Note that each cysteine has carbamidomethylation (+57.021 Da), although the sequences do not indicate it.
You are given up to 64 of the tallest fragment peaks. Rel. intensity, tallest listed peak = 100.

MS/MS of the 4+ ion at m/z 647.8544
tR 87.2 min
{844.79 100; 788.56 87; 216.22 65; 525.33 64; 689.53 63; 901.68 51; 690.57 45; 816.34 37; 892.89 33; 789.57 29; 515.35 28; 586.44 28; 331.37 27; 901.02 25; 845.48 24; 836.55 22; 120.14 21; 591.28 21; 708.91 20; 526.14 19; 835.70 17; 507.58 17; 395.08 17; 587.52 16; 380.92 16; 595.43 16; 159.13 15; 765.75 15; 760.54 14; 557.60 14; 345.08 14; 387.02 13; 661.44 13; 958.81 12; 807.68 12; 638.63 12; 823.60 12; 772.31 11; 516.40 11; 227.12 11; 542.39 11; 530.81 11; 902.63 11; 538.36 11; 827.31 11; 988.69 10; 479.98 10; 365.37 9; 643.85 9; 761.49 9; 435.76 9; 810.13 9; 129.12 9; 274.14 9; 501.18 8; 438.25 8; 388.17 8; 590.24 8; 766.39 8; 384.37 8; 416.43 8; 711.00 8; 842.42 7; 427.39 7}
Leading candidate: NRLTGFVLGTNDLAKDTWAQLVR - confident, 99%
PTMs: none
Share of listed intensity explained: 47%
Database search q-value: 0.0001
Source protein: CoA ester lyase (BK022_19255, A0A1S1P2F1)
Location: 147-169
Observed mass: 2587.388 Da
Order taken from the database: N1-L3, T4-G5, N11-K15, D16-W18, Q20-L21, V22-R23
Annotation:
* 274.14 = y2
* 515.35 = y4
* 586.44 = y5
* 988.69 = y8
* 765.75 = y13^2
* 816.34 = y14^2
* 844.79 = y15^2
* 901.02 = y16^2
* 384.37 = b3
* 542.39 = b5
* 689.53 = b6
* 788.56 = b7
* 395.08 = b7^2
* 958.81 = b9
* 479.98 = b9^2
* 525.33 = b5-NH3
* 120.14 = Imm-F
* 159.13 = Imm-W
* 516.40 = y4 iso1
* 526.14 = b5-NH3 iso1
* 789.57 = b7 iso1

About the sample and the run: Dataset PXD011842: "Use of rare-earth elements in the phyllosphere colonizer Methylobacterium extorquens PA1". Source species: Methylorubrum extorquens PA1. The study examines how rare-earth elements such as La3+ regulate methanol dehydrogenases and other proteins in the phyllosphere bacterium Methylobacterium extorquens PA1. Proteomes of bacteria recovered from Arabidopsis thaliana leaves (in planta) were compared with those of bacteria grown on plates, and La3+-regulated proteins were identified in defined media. Experimental condition: strain: PA1; material: bacterial cells. Enzyme: trypsin. Fragment spectra were generated by HCD and measured on Orbitrap Fusion. Fragment m/z values are accurate only to about 0.5.